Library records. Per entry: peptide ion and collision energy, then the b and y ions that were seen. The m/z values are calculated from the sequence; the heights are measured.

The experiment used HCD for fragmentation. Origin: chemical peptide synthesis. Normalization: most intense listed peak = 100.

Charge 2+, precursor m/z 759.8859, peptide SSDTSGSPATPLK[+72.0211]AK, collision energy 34
147.113	11	y1
175.071	8	b2
218.150	8	y2
290.098	11	b3
391.146	10	b4
418.266	18	y3
449.274	7	y8^2
478.178	3	b5
531.350	3	y4
535.199	4	b6
622.231	5	b7
628.403	68	y5
716.370	1	y14^2
729.451	20	y6
790.321	1	b9
800.488	7	y7
897.540	100	y8
984.572	15	y9
1041.594	26	y10
1128.626	24	y11
1229.674	5	y12

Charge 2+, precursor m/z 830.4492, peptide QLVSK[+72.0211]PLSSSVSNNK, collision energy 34
147.113	6	y1
242.150	36	b2
261.156	4	y2
341.218	26	b3
375.199	4	y3
428.250	3	b4
462.231	23	y4
561.299	4	y5
648.331	5	y6
735.363	10	y7
822.395	19	y8
935.479	6	y9
1032.532	100	y10
1232.648	8	y11
1319.680	20	y12
1418.749	9	y13

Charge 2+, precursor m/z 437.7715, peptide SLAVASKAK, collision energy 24
147.113	6	y1
201.123	49	b2
218.150	1	y2
272.160	39	b3
337.713	23	y7^2
371.229	7	b4
394.255	6	y8^2
433.277	11	y4
442.266	2	b5
504.314	48	y5
603.382	41	y6
657.393	3	b7
674.420	100	y7
728.430	1	b8

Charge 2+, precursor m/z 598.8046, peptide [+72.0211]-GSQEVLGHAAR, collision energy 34
130.050	7	b1
175.119	19	y1
217.082	15	b2
246.156	10	y2
256.140	3	y5^2
312.682	7	y6^2
317.193	16	y3
345.140	38	b3
362.217	5	y7^2
426.738	3	y8^2
454.252	17	y4
474.183	60	b4
511.274	99	y5
534.283	2	y10^2
573.251	10	b5
624.358	100	y6
723.426	61	y7
852.469	55	y8
880.416	2	b8
951.453	3	b9
980.527	6	y9

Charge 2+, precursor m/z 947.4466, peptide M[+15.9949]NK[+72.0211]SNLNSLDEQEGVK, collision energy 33
147.113	38	y1
262.086	36	b2
303.203	29	y3
432.245	40	y4
462.202	100	b3
549.234	16	b4
560.304	29	y5
689.346	44	y6
776.361	13	b6
804.373	54	y7
917.457	20	y8
1004.490	70	y9
1118.532	75	y10
1231.616	54	y11
1345.659	46	y12
1432.691	78	y13

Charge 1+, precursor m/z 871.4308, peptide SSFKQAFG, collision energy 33
175.071	8	b2
223.108	13	y2
322.140	8	b3
422.203	6	y4
450.235	26	b4
550.298	32	y5
578.293	100	b5
649.330	66	b6
697.367	7	y6
796.399	19	b7